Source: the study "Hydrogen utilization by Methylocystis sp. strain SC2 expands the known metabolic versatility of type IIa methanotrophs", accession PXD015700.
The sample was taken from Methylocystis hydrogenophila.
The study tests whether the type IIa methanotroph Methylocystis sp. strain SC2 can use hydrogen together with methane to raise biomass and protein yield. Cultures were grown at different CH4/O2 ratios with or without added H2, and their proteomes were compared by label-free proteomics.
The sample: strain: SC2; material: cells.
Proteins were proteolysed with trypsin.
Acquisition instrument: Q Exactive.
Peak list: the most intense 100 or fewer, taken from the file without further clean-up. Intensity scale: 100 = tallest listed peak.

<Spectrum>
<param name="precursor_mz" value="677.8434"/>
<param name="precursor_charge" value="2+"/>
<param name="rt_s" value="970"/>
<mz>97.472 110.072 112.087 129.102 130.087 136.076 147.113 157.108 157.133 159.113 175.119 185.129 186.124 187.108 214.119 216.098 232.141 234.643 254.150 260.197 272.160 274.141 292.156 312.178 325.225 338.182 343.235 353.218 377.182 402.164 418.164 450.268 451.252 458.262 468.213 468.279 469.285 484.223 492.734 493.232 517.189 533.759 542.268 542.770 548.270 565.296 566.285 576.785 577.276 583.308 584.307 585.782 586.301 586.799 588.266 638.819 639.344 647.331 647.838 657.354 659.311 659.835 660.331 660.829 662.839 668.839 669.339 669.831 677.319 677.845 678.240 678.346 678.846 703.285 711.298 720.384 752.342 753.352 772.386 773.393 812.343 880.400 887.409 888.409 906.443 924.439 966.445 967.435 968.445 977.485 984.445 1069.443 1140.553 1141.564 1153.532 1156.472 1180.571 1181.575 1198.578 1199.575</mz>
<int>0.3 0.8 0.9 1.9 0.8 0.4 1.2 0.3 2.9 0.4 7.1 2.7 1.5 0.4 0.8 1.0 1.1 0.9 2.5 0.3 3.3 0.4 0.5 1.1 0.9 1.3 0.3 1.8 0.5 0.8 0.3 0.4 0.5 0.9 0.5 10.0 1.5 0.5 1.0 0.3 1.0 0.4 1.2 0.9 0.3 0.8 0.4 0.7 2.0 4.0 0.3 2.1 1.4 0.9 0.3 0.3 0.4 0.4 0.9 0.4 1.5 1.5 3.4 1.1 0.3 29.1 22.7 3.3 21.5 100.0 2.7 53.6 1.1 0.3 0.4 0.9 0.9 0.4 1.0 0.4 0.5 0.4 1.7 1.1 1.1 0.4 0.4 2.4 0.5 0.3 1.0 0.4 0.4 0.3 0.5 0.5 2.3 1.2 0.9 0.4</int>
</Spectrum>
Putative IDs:
1) ALSVSQADDHRR 0.99
Mods: none
Theoretical neutral mass: 1353.6749 Da
Mass error: -2.0 ppm
Explained intensity: 81%
Cleavages seen: 8 of 11
Order not shown by the fragments: A1-L2, Q6-A7, H10-R11
Annotated peaks: 110.072 = imm(H); 112.087 = imm(R-17); 157.108 = y1-18; 157.133 = a2; 159.113 = int(SV-28); 175.119 = y1; 185.129 = b2; 187.108 = int(SV); 216.098 = int(SQ); 254.150 = b3-18; 272.160 = b3; 274.141 = int(SVS); 353.218 = b4-18; 402.164 = int(SQAD); 450.268 = y3-18; 451.252 = y3-17; 458.262 = b5; 468.279 = y3; 469.285 = y3+i; 484.223 = y8-17^2; 492.734 = y8^2; 493.232 = y8^2+i; 533.759 = y9-17^2; 542.268 = y9^2; 542.770 = y9^2+i; 565.296 = y4-18; 566.285 = y4-17; 577.276 = y10-17^2; 583.308 = y4; 584.307 = y4+i; 585.782 = y10^2; 639.344 = b7-18; 657.354 = b7; 668.839 = parent-18^2; 669.339 = parent-18^2+i; 677.845 = parent^2; 678.346 = parent^2+i; 678.846 = parent^2+2i; 752.342 = y6-17; 753.352 = y6-17+i; 772.386 = b8; 773.393 = b8+i; 880.400 = y7-17; 887.409 = b9; 888.409 = b9+i; 966.445 = y8-18; 967.435 = y8-17; 968.445 = y8-17+i; 1153.532 = y10-17; 1180.571 = b11; 1181.575 = b11+i